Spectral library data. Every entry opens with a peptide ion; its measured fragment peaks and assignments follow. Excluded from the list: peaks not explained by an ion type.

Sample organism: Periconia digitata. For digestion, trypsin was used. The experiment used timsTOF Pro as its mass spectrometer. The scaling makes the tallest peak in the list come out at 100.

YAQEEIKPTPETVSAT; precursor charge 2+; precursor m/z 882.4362
359.189 | 5.2 y4-H2O+
363.164 | 16.1 b3+
387.146 | 4.0 QEE internal
427.214 | 5.4 PETV internal
492.204 | 3.8 b4+
621.252 | 30.4 b5+
704.343 | 36.4 y7+
765.375 | 7.2 y14++
778.877 | 21.2 b14-NH3++
822.900 | 17.4 b15++
862.427 | 14.8 b7+
873.924 | 10.9 precursor-NH3++
1012.528 | 5.6 y10-H2O+
1030.542 | 26.0 y10+
1060.529 | 42.1 b9+
1286.622 | 10.0 b11+
1369.640 | 69.3 b12-H2O+
1387.667 | 50.4 b12+
1486.735 | 76.5 b13+
1555.743 | 51.3 b14-H2O+
1573.764 | 88.7 b14+
1626.784 | 100.0 b15-H2O+
ID confidence: 0.99

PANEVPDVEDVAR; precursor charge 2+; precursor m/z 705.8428
283.136 | 1.8 b3+
395.148 | 1.3 b4-NH3+
412.178 | 8.3 b4+
483.254 | 3.5 a5+
494.221 | 1.5 b5-NH3+
511.246 | 20.2 b5+
589.292 | 2.7 y5+
688.351 | 1.9 y6+
822.395 | 1.1 b8+
900.438 | 74.7 y8+
999.504 | 10.4 y9+
1066.466 | 1.9 b10+
1242.586 | 3.6 y11+
1410.674 | 100.0 precursor+
ID confidence: 0.99

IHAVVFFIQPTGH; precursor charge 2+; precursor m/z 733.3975
251.149 | 2.9 b2+
322.185 | 4.7 b3+
411.194 | 8.0 y4+
421.251 | 3.0 b4+
492.325 | 2.7 a5+
520.318 | 4.5 b5+
521.247 | 6.4 y5-H2O+
799.404 | 4.9 y7+
814.454 | 2.6 b7+
927.537 | 1.7 b8+
946.469 | 10.1 y8+
1045.539 | 11.4 y9+
1055.594 | 5.5 b9+
1144.603 | 4.7 y10+
1215.643 | 13.6 y11+
1465.786 | 100.0 precursor+
ID confidence: 0.99